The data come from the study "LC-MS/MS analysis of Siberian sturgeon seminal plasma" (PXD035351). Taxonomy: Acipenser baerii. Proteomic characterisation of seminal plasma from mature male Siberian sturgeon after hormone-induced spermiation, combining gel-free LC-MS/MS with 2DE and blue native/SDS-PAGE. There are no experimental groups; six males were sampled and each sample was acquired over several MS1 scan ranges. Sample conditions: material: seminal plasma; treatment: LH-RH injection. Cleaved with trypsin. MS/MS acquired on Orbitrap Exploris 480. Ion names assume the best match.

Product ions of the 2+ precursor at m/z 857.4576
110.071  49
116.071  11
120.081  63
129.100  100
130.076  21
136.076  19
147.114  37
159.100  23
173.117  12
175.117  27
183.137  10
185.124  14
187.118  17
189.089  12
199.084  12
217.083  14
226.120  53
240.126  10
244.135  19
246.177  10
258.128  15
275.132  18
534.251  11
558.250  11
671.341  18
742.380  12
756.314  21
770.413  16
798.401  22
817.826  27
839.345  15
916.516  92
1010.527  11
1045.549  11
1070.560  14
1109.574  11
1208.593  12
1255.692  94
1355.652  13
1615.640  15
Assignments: 147.11: y1 +K, 246.18: y2 +V, 916.52: y8, 1045.55: y9 +E, 1255.69: y11 +PL, 217.08: b2 +DT, 798.40: b7, 1208.59: b11, 1355.65: b12 +F, 189.09: a2, 671.34: internal-PPSEFI, 120.08: immonium F
Matches: {"DTNKPLEPPSEFIVK": 0.99}
Measured neutral mass: 1712.901 Da
Order not fixed by the main ion series: D1-T2, N3-K4, P5-L6, P8-E11